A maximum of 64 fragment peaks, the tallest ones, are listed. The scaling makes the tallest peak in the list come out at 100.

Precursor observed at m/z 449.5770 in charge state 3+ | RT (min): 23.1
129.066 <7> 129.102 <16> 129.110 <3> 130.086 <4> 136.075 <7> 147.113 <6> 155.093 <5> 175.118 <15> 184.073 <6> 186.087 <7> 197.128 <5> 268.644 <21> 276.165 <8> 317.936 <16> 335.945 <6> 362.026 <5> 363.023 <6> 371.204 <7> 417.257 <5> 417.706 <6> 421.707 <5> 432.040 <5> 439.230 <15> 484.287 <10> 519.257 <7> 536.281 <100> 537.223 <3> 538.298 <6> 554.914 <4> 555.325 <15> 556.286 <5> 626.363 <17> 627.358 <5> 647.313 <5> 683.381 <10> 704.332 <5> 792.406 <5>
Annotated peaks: {"int AG": 129.066, "imm(Y)": 136.075, "y1": 175.118, "int GQ": 186.087, "y4++": 268.644, "y2": 276.165, "b2": 371.204, "y3": 439.230, "b3": 484.287, "y4-NH3": 519.257, "y4": 536.281, "b4-NH3": 538.298, "b4": 555.325, "b5": 626.363, "y5-NH3": 647.313, "b6": 683.381, "y6-NH3": 704.332, "y7": 792.406}
Shortlist: {"K[GG]QLAAGQPYTR": "confident, 99%"}
Mods: a diglycine remnant of ubiquitin on K1
Precursor error: -0.8 ppm
Bonds covered: 9 of 10
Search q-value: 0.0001
Protein match: Cullin-associated NEDD8-dissociated protein 2 (Cand2, Q6ZQ73)
Residues: 976-986
Protein's organism: Mus musculus
Observed mass: 1345.709 Da
Order taken from the database: K1-Q2

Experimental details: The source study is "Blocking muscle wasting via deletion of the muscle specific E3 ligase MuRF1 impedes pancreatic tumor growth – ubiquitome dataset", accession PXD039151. The sample originates from Mus musculus. Experimental condition: material: tibialis anterior muscle (pooled); extract: diGly (K-ε-GG) ubiquitin remnant peptide enrichment. Digest: trypsin. Instrument: Orbitrap Fusion Lumos (fragmentation by HCD).